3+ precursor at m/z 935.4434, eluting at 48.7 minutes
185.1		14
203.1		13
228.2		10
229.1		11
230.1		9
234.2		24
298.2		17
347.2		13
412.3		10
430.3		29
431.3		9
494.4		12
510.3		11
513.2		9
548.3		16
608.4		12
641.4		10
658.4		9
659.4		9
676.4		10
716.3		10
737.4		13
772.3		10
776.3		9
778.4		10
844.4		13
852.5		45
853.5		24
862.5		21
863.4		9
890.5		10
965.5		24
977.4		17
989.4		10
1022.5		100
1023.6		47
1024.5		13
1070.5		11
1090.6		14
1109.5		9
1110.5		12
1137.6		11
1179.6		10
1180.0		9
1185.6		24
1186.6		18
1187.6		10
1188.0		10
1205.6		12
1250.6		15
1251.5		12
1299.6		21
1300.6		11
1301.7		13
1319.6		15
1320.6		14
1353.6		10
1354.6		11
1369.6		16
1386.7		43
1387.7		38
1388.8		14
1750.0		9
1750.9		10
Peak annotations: 234.2: y(2)+; 347.2: y(3)+; 494.4: y(4)+; 608.4: y(5)+; 737.4: y(6)+; 852.5: y(7)+; 965.5: y(8)+; 1022.5: y(9)+; 1185.6: y(10)+; 1299.6: y(11)+; 1386.7: y(12)+; 1188.0: y(21)++; 1301.7: y(23)++; 203.1: b(2)+; 430.3: b(4)+; 658.4: b(6)+; 862.5: b(8)+; 977.4: b(9)+; 1090.6: b(10)+; 1205.6: b(11)+; 1319.6: b(12)+; 1369.6: y(12)-NH3+; 185.1: b(2)-H2O+; 298.2: b(3)-H2O+; 412.3: b(4)-H2O+; 510.3: b(5)-NH3+; 641.4: b(6)-NH3+; 844.4: b(8)-H2O+; 431.3: b(4)+ isotope; 853.5: y(7)+ isotope; 863.4: b(8)+ isotope; 1023.6: y(9)+ isotope; 1186.6: y(10)+ isotope; 1300.6: y(11)+ isotope; 1320.6: b(12)+ isotope; 1387.7: y(12)+ isotope
Candidates, best first: {"TTLNPMGFDIDNVSNYGLDENFISK": "99%"}
Modified residues: none; Molecular formula: C123H186N30O43S; Precursor mass error: +2.6 ppm; Explained intensity: 71%; Protein's organism: Nitrosopumilus maritimus

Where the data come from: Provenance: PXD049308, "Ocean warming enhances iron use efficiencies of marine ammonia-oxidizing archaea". Species sampled: Nitrosopumilus maritimus SCM1. Recorded for this sample: strain: SCM1; material: whole cells; medium: trace metal clean medium with 1 mM ammonia. The sample was digested using trypsin. Instrument for these spectra: Orbitrap Fusion. The fragment scans are low resolution (about ±0.5 m/z).